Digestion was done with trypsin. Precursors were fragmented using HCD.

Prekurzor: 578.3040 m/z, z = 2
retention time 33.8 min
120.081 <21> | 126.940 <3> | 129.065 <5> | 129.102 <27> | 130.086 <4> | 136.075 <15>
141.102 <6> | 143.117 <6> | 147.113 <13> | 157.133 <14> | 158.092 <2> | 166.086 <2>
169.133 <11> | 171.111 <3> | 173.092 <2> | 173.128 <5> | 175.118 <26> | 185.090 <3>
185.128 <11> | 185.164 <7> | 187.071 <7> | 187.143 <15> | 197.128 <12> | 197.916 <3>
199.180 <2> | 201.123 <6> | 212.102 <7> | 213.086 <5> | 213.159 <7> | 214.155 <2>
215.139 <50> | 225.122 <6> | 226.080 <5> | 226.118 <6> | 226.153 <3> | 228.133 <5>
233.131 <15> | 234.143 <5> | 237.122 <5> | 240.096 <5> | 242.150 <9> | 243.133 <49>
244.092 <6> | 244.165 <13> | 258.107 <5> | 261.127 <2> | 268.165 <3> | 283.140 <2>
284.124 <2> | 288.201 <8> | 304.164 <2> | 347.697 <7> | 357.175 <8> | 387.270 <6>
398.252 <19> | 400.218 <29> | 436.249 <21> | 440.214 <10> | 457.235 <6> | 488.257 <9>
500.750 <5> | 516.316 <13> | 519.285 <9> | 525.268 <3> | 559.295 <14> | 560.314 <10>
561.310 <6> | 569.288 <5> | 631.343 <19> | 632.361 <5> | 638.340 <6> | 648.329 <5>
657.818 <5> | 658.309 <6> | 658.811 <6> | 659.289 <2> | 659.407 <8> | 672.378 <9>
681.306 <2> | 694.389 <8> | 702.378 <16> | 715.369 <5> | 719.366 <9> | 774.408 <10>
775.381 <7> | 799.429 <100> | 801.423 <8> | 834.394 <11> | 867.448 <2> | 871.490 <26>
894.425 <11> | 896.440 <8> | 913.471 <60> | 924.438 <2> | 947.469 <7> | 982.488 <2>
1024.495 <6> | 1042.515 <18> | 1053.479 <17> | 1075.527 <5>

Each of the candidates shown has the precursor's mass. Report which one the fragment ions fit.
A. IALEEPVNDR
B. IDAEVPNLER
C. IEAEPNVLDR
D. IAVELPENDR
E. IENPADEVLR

E fits best.

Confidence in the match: 99%
What each peak is: 799.429 -> y7, 913.471 -> y8, 215.139 -> a2, 243.133 -> b2, 400.218 -> y7++, 175.118 -> y1, 631.343 -> y5, 1042.515 -> y9, 702.378 -> y6, 516.316 -> y4, 357.175 -> b3, 288.201 -> y2, 896.440 -> y8-NH3, 187.071 -> internal AD, 212.102 -> internal NP, 185.164 -> internal VL-CO, 213.159 -> internal VL, 244.092 -> internal EN, 457.235 -> y8++, 225.122 -> b2-H2O, 387.270 -> y3, 1024.495 -> y9-H2O, 226.080 -> internal EN-H2O, 525.268 -> b5, 158.092 -> y1-NH3, 284.124 -> internal PAD, 283.140 -> internal NPA